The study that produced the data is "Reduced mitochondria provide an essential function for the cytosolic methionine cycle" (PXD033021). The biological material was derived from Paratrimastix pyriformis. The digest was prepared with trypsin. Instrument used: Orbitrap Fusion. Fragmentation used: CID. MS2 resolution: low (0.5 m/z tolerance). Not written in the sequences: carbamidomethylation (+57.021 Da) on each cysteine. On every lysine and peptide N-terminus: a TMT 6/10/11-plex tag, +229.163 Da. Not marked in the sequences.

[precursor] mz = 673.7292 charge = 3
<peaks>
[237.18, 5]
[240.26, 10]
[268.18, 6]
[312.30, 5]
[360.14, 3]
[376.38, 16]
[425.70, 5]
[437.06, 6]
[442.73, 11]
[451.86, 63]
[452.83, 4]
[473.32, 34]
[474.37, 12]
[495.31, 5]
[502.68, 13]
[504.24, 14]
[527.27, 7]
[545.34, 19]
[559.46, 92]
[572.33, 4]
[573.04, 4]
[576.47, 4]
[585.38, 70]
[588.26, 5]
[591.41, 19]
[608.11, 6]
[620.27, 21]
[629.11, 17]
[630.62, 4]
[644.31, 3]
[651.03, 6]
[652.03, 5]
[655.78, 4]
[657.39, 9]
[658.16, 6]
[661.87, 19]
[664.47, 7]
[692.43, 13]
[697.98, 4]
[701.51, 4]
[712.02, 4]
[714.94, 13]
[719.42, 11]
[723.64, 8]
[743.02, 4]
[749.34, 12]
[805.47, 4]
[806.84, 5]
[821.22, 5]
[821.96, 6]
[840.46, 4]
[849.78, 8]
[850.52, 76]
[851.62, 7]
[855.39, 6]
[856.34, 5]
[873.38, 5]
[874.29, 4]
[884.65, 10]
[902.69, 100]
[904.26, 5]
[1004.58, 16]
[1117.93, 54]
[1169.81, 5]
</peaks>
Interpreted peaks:
y1 376.38
y2 504.24
y3 591.41
y4 692.43
y5 805.47
y6 902.69
y6++ 451.86
y9 1169.81
y9++ 585.38
y10++ 651.03
b5 719.42
b6 850.52
b8 1004.58
b8++ 502.68
b9++ 559.46
b11++ 664.47
b12++ 714.94
y6-H2O 884.65
b5-H2O 701.51
b6 isotope 851.62
Putative peptide: FAASIMPGIPLTSQK, probability 0.99
Molecular formula: C87[13C]8H157N19[15N]2O24S | Mass error: +0.9 ppm | Share of listed intensity explained: 59%